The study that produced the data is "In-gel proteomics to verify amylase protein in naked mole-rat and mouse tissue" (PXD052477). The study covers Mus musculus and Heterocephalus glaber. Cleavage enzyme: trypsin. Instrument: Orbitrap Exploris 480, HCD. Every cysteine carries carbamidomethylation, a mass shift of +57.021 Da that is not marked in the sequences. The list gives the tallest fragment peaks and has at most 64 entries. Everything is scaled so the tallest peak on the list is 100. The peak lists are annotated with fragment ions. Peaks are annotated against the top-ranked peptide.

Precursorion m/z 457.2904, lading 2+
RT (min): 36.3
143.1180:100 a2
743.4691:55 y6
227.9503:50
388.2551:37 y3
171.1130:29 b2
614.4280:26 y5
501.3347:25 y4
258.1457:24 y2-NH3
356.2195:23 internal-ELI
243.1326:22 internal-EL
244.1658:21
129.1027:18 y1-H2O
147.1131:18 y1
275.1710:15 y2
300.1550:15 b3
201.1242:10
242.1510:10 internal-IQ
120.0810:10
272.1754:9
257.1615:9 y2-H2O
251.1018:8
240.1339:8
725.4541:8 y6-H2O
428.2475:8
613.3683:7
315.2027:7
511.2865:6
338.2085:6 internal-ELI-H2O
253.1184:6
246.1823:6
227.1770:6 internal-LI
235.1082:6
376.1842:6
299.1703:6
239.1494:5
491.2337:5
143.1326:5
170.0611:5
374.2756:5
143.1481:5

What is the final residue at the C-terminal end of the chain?
Residue: lysine (K).

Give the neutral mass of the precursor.
It comes to 912.566 Da, via (m/z − 1.00728) × 2.

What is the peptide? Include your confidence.
AVELIIQK [99%]

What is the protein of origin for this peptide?
RNA-binding protein Nova-1 (Nova1, Q9JKN6, Mus musculus), residues 233 to 240; the same sequence is also encoded elsewhere (other genes: 2).